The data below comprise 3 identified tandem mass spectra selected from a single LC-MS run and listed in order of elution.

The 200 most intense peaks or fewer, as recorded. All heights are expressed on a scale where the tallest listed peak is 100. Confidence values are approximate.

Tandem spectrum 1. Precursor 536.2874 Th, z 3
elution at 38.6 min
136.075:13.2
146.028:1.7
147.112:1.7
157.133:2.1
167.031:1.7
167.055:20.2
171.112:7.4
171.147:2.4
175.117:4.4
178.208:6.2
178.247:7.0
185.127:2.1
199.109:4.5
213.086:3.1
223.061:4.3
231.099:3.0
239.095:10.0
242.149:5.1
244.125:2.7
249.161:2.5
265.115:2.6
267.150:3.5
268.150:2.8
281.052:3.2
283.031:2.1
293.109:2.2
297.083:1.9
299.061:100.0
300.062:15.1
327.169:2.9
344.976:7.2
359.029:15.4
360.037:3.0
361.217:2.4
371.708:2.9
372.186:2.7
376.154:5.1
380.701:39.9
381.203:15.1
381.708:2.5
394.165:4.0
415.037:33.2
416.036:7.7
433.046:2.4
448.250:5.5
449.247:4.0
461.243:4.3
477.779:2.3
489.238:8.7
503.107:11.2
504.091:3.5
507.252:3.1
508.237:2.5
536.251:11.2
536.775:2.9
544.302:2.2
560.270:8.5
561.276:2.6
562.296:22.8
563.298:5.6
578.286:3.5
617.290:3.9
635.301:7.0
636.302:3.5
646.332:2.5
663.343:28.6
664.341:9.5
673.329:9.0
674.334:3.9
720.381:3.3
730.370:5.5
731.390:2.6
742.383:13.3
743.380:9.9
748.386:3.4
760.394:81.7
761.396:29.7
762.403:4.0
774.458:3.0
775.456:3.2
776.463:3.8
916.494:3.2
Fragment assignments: 136.075 -> imm(Y) | 157.133 -> internal IA-CO | 171.112 -> internal LG | 175.117 -> y1+ | 185.127 -> internal IA | 199.109 -> internal PT | 213.086 -> b2-H2O+ | 231.099 -> b2+ | 242.149 -> internal ALG | 361.217 -> y3+ | 372.186 -> y7-NH3++ | 376.154 -> b3-H2O+ | 380.701 -> y7++ | 381.203 -> y7++ 13C | 381.708 -> y7++ 13C2 | 394.165 -> b3+ | 448.250 -> y4+ | 489.238 -> b4-H2O+ | 507.252 -> b4+ | 560.270 -> b5-H2O+ | 561.276 -> b5-H2O+ 13C | 562.296 -> y5+ | 563.298 -> y5+ 13C | 578.286 -> b5+ | 663.343 -> y6+ | 664.341 -> y6+ 13C | 730.370 -> b7-H2O+ | 742.383 -> y7-H2O+ | 743.380 -> y7-H2O+ 13C | 748.386 -> b7+ | 760.394 -> y7+ | 761.396 -> y7+ 13C | 762.403 -> y7+ 13C2 | 916.494 -> y9+
Assignment: ETYIALGVPTNSSVR
Confidence: near certain
Other possibilities: -

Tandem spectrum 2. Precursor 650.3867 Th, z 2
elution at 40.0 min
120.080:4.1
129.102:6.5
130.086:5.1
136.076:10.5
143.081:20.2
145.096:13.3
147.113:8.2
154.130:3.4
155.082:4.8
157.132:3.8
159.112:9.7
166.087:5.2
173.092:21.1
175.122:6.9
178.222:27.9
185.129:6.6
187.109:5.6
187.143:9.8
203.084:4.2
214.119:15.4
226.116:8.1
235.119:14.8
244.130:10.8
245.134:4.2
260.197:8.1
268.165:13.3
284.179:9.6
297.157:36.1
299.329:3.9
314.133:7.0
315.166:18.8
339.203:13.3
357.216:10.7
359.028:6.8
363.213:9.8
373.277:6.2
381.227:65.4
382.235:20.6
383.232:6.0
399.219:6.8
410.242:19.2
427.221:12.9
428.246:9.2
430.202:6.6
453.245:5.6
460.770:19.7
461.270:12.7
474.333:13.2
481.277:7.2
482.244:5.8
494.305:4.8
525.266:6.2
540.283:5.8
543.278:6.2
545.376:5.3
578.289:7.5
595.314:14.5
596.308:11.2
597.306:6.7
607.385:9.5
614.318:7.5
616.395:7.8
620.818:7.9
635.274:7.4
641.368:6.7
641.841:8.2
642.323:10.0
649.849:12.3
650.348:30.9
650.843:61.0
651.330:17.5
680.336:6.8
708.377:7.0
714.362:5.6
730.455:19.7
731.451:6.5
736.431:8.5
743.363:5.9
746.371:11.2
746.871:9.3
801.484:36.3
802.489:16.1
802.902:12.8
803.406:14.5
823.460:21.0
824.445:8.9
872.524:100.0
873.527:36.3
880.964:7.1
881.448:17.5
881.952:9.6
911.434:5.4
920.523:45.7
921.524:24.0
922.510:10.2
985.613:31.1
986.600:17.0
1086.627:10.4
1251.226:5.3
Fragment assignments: 129.102 -> y1-H2O+ | 130.086 -> y1-NH3+ | 143.081 -> b2+ | 147.113 -> y1+ | 214.119 -> b3+ | 226.116 -> internal AAT-H2O | 244.130 -> internal AAT | 245.134 -> internal AAT 13C | 260.197 -> y2+ | 297.157 -> b4-H2O+ | 315.166 -> b4+ | 357.216 -> y7-NH3++ | 373.277 -> y3+ | 410.242 -> b5-H2O+ | 428.246 -> b5+ | 474.333 -> y4+ | 481.277 -> b6-H2O+ | 545.376 -> y5+ | 616.395 -> y6+ | 641.368 -> p-H2O++ | 730.455 -> y7+ | 801.484 -> y8+ | 802.489 -> y8+ 13C | 872.524 -> y9+ | 873.527 -> y9+ 13C | 985.613 -> y10+
Assignment: AAATIAANAATIIK
Confidence: near certain
Other possibilities: -

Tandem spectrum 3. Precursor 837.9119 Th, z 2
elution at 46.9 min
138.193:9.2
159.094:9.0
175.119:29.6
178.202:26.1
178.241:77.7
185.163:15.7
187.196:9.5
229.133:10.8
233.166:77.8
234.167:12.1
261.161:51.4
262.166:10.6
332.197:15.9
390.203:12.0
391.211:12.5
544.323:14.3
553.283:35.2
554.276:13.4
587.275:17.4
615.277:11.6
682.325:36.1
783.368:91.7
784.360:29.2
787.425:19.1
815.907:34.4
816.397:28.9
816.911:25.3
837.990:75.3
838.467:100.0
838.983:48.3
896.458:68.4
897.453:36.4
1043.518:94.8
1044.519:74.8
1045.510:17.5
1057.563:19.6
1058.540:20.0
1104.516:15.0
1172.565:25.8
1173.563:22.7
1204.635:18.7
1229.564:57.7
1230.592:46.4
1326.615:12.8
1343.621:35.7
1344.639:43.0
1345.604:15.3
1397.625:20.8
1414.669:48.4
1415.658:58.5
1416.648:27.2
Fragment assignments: 175.119 -> y1+ | 229.133 -> y2-NH3+ | 233.166 -> a2+ | 234.167 -> a2+ 13C | 261.161 -> b2+ | 262.166 -> b2+ 13C | 332.197 -> b3+ | 390.203 -> y4+ | 553.283 -> y5+ | 615.277 -> b6-NH3+ | 682.325 -> y6+ | 783.368 -> y7+ | 896.458 -> y8+ | 1043.518 -> y9+ | 1044.519 -> y9+ 13C | 1104.516 -> b10-H2O+ | 1172.565 -> y10+ | 1173.563 -> y10+ 13C | 1229.564 -> y11+ | 1326.615 -> y12-NH3+ | 1343.621 -> y12+ | 1397.625 -> y13-NH3+ | 1414.669 -> y13+
Assignment: LFANGEFLTEYSGAR
Confidence: near certain
Other possibilities: -

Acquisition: The sample analysed here came from Pyropia haitanensis. The protease here was trypsin. Setup: Orbitrap Fusion Lumos, HCD.